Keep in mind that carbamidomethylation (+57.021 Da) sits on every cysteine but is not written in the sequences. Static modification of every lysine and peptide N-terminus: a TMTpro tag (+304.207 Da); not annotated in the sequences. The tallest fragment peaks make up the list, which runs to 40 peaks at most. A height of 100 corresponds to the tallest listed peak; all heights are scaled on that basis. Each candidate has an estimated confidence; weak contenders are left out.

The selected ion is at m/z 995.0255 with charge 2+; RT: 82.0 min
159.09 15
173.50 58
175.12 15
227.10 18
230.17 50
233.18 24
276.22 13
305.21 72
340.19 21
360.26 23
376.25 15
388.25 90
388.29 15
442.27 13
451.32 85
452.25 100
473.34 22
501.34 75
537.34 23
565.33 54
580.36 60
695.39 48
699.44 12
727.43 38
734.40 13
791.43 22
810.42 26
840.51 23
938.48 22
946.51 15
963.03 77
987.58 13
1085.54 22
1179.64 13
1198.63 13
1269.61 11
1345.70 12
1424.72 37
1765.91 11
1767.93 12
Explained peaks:
452.25,b1
451.32,y1
963.03,parent-CH4SO 2+
501.34,b2-CH4SO
305.21,whole tag
580.36,y2
565.33,b2
695.39,y3
727.43,b4-CH4SO
1424.72,y9
810.42,y4
537.34,a2
840.51,b5-CH4SO
1085.54,y6
938.48,y5
791.43,b4
340.19,LPE internal
227.10,PE internal
1198.63,y7
987.58,b6-CH4SO
1179.64,b7
1345.70,b9-CH4SO
Rank 1: M(+15.99)LPELFQDDEK - 99%
Mods: oxidation on M1
Chemical formula: C76[13C]14H143N15[15N]4O28S
Matched intensity: 67%
Backbone bonds with an ion: 9 of 10
Protein's organism: Rattus norvegicus
Order not fixed by the main ion series: P3-E4

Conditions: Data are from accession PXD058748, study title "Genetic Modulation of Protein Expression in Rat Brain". In terms of species, the sample is from Rattus norvegicus. Recorded for this sample: material: whole brain. Digested with trypsin. Spectra were recorded on Orbitrap Fusion using HCD fragmentation.